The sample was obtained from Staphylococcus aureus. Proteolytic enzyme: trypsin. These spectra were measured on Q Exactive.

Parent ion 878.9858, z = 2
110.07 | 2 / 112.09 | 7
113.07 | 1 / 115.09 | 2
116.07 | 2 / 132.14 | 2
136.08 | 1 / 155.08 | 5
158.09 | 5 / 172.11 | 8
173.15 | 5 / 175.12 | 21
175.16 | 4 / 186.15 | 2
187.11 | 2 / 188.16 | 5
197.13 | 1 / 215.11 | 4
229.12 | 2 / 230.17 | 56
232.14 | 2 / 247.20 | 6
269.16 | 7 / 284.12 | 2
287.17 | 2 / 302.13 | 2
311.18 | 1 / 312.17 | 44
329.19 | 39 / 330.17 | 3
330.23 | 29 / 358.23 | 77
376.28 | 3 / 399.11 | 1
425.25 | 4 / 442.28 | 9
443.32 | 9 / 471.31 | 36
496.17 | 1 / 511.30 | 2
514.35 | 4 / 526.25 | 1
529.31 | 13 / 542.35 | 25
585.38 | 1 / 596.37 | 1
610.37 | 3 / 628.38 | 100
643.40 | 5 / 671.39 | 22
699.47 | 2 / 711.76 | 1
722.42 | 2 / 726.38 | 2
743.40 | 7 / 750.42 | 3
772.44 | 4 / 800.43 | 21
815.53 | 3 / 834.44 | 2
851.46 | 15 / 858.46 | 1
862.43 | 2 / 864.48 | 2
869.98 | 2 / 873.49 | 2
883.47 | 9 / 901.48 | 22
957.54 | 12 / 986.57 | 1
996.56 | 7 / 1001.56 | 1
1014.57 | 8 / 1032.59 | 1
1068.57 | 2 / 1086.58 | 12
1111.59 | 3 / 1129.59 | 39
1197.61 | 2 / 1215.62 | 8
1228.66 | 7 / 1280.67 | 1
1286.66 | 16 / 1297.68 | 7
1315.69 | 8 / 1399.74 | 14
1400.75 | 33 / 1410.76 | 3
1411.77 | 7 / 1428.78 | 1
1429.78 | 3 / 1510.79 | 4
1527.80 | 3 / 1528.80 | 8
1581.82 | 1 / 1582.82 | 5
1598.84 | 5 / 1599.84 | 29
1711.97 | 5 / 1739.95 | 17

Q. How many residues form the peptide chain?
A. It has 14 residues.

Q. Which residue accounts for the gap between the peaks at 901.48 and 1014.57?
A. Subtraction gives 113.09, which matches the residue mass of leucine or isoleucine (L/I) (113.08).

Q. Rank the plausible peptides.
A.
* [+229.1629]-QLAEETIDVSLPGR (0.99)

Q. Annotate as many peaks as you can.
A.
imm. R-NH3	112.09
int PG	155.08
y1-NH3	158.09
y1	175.12
int VS	187.11
y2-NH3	215.11
int ID	229.12
tag ion	230.17
y2	232.14
int DVS-H2O	284.12
int DVS	302.13
y3-H2O	311.18
y3-NH3	312.17
y3	329.19
int TID	330.17
a1	330.23
b1	358.23
y4-NH3	425.25
y4	442.28
a2	443.32
b2	471.31
y5-H2O	511.30
a3	514.35
y5	529.31
b3	542.35
y6-H2O	610.37
y6	628.38
a4	643.40
b4	671.39
y7-NH3	726.38
y7	743.40
a5	772.44
b5	800.43
precursor-H2O++	869.98
a6	873.49
b6-H2O	883.47
b6	901.48
y9	957.54
a7	986.57
b7-H2O	996.56
b7	1014.57
y10-H2O	1068.57
y10	1086.58
b8-H2O	1111.59
b8	1129.59
y11-H2O	1197.61
y11	1215.62
b9	1228.66
y12	1286.66
b10-H2O	1297.68
b10	1315.69
y13	1399.74
b11-H2O	1410.76
b11	1428.78

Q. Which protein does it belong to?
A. Phenylalanine--tRNA ligase alpha subunit (pheS, P68849), residues 89 to 102; number of other genes with the same peptide: 2.